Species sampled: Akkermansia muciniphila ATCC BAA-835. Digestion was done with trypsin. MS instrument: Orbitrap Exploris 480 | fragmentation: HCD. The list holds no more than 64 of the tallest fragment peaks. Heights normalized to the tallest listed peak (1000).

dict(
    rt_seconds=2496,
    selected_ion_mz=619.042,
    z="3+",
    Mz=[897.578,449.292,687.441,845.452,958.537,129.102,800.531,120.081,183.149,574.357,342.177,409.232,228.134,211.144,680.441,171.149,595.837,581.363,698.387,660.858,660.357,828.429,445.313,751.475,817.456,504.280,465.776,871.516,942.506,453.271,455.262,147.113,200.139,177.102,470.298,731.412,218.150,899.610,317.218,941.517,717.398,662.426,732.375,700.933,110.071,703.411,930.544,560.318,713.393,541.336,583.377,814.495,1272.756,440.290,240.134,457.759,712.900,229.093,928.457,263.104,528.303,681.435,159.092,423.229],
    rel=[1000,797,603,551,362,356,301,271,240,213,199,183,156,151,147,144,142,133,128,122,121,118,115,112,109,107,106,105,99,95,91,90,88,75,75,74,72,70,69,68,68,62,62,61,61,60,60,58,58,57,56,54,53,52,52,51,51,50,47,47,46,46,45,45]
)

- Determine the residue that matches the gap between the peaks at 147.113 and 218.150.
  The residue mass of alanine (A) is 71.037, which matches the gap of 71.037.

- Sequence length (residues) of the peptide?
  It has 16 residues.

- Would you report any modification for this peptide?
  No, none.

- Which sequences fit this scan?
  1. INNLKDFLPLLEKVAK, probability 0.99

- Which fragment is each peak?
  imm(F) = 120.081 | y1-H2O = 129.102 | y1 = 147.113 | int(LP-CO) = 183.149 | a2 = 200.139 | int(LP) = 211.144 | y2 = 218.150 | b2 = 228.134 | int(NN) = 229.093 | int(DF) = 263.104 | y3 = 317.218 | b3 = 342.177 | b7²⁺ = 423.229 | y8-H2O²⁺ = 440.290 | y4 = 445.313 | y8²⁺ = 449.292 | int(PLLE) = 453.271 | b4 = 455.262 | int(LEKV) = 470.298 | int(LKDF) = 504.280 | b9²⁺ = 528.303 | y5 = 574.357 | int(PLLEK) = 581.363 | y6 = 687.441 | b6 = 698.387 | y12²⁺ = 700.933 | y7 = 800.531 | y14²⁺ = 814.495 | a7 = 817.456 | b7-NH3 = 828.429 | b7 = 845.452 | y15²⁺ = 871.516 | y8 = 897.578 | a8 = 930.544 | b8-NH3 = 941.517 | b8 = 958.537 | y11 = 1272.756

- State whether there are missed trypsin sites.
  Missed cleavage count: 2; located after K5 and K13.

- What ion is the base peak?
  It is y8 at m/z 897.578: the last 8 residues (PLLEKVAK), charge 1+.

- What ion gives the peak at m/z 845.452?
  You are looking at b7 at m/z 845.452, which corresponds to the first 7 residues (INNLKDF), charge 1+.